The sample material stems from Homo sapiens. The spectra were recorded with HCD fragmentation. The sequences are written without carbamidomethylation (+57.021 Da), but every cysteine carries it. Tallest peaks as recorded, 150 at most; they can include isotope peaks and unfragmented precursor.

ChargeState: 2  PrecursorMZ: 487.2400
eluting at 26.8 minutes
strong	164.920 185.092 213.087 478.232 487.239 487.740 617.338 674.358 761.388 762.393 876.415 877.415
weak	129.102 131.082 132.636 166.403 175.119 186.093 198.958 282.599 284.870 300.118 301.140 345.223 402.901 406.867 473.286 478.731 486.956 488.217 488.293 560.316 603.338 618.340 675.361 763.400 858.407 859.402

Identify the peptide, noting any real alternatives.
- PDSGGSQGLR	99%

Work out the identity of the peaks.
175.119 y1; 345.223 y3; 473.286 y4; 560.316 y5; 617.338 y6; 674.358 y7; 761.388 y8; 876.415 y9; 213.087 b2; 300.118 b3; 858.407 y9-H2O; 185.092 a2; 478.232 prec-H2O 2+; 487.239 prec 2+; 186.093 a2 13C; 478.731 prec-H2O 2+ 13C; 487.740 prec 2+ 13C; 618.340 y6 13C; 675.361 y7 13C; 762.393 y8 13C; 763.400 y8 13C2; 859.402 y9-H2O 13C; 877.415 y9 13C

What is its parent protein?
182 kDa tankyrase-1-binding protein (TNKS1BP1, Q9C0C2), residues 1326 to 1335.

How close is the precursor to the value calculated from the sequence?
Computed m/z 487.2385, giving +3.1 ppm error.

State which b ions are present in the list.
b2 and b3.

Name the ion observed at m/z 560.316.
Assignment for m/z 560.316: y5, i.e. the last 5 residues (SQGLR), charge 1+.